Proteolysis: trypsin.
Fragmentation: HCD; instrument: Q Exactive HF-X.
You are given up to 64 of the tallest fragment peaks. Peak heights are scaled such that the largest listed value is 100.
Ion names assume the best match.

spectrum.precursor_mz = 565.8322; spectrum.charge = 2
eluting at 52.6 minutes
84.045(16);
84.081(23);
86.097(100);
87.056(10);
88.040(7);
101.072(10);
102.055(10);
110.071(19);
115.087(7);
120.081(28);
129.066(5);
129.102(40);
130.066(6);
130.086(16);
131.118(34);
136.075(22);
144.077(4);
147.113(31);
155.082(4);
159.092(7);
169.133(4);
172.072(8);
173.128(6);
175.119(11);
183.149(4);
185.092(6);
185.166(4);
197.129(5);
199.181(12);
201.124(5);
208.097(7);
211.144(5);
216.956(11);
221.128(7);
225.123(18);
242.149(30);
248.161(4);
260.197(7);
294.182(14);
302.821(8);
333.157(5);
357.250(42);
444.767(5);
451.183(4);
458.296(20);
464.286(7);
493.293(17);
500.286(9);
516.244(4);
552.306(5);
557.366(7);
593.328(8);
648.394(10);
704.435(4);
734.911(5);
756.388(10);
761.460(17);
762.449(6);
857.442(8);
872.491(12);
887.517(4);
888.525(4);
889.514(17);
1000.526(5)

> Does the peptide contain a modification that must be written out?
No, nothing to report.

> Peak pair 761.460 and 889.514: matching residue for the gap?
The spacing of 128.054 matches glutamine (Q), whose residue mass is 128.059.

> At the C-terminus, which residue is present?
K, lysine.

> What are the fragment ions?
y1 at 147.113; y2 at 260.197; y3 at 357.250; y4 at 458.296; y5 at 557.366; y6 at 704.435; y7 at 761.460; y8 at 889.514; b2 at 242.149; y1-H2O at 129.102; y1-NH3 at 130.086; y8-NH3 at 872.491; y9-H2O++ at 500.286; b2-NH3 at 225.123; internal VT-CO at 173.128; internal PL-CO at 183.149; internal VT at 201.124; internal PL at 211.144; internal QGF at 333.157; Imm-Q-NH3 at 84.045; Imm-K-NH3 at 84.081; Imm-L/I at 86.097; Imm-Q at 101.072; Imm-F at 120.081

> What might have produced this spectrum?
LQQGFVTPLK 0.99
Another precursor seems to contribute: NGTTYEGIFK, 2+, precursor 565.28. Ions: b2 at 172.072; y2 at 294.182; y4 at 464.286; y5 at 593.328; y6 at 756.388; y7 at 857.442